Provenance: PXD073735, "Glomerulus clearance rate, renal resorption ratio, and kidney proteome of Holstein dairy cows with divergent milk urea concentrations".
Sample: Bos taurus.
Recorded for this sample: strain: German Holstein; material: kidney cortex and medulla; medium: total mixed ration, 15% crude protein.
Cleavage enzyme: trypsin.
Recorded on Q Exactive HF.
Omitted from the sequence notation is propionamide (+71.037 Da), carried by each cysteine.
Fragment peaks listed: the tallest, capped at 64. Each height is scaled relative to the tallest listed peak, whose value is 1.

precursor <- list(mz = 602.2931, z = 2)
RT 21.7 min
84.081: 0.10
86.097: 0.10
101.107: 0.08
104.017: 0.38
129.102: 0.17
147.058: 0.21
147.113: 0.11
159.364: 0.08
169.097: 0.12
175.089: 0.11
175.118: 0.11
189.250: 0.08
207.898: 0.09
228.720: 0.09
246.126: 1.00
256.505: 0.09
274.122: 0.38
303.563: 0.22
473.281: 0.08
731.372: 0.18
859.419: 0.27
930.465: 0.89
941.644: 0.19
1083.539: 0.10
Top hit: CVAQEEQGLR, probability 0.99
Modifications: only the fixed ones
Calculated mass: 1202.5714 Da
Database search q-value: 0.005
Protein match: Phosphoribosylformylglycinamidine synthase (PFAS, F1N4K1)
Organism: Bos taurus
Order not shown by the fragments: C1-V2, Q7-L9
Peak assignments: 246.126 -> a2; 930.465 -> y8; 274.122 -> b2; 859.419 -> y7; 147.058 -> a1; 731.372 -> y6; 175.118 -> y1; 86.097 -> imm L/I; 473.281 -> y4